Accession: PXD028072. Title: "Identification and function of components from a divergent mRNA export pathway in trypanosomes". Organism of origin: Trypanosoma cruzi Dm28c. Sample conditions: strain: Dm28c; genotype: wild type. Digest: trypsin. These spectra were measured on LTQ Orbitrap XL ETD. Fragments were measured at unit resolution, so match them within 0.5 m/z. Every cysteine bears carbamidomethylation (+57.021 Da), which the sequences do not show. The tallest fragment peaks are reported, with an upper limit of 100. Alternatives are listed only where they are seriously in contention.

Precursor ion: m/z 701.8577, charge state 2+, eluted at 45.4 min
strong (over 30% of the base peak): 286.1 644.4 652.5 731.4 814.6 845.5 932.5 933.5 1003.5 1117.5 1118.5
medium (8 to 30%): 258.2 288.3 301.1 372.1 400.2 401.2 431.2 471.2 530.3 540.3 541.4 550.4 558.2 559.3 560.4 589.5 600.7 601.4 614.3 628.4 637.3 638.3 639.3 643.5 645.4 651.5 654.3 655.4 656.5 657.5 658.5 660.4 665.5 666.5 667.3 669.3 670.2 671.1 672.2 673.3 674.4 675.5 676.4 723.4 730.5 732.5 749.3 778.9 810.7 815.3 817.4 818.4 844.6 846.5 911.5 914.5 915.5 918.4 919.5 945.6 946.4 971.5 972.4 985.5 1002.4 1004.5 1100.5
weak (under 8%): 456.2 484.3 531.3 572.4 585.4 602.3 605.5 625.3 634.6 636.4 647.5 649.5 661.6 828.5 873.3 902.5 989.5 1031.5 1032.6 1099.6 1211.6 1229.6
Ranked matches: {"VWNASNSNELLR": 0.99}
Modifications: none | Calculated monoisotopic mass: 1401.7001 Da | Precursor mass error: +0.5 ppm | Bonds covered: 10 of 11 | Protein: Cilia- and flagella-associated protein 52 (TCDM_07459, V5BIZ5) | Position in protein: 353-364 | Species: Trypanosoma cruzi | Order not shown by the fragments: L11-R12
Peak labels: 258.2 is a2, 286.1 is b2, 288.3 is y2, 372.1 is a3, 400.2 is b3, 401.2 is y3, 471.2 is b4, 530.3 is y4, 531.3 is y4 isotope, 540.3 is b5-H2O, 558.2 is b5, 644.4 is y5, 645.4 is y5 isotope, 652.5 is y11++, 654.3 is b6-H2O, 731.4 is y6, 732.5 is y6 isotope, 828.5 is y7-NH3, 845.5 is y7, 846.5 is y7 isotope, 873.3 is b8, 914.5 is y8-H2O, 915.5 is y8-NH3, 932.5 is y8, 933.5 is y8 isotope, 985.5 is y9-H2O or b9-NH3, 1002.4 is b9, 1003.5 is y9, 1004.5 is y9 isotope, 1099.6 is y10-H2O, 1100.5 is y10-NH3, 1117.5 is y10, 1118.5 is y10 isotope, 1211.6 is b11-NH3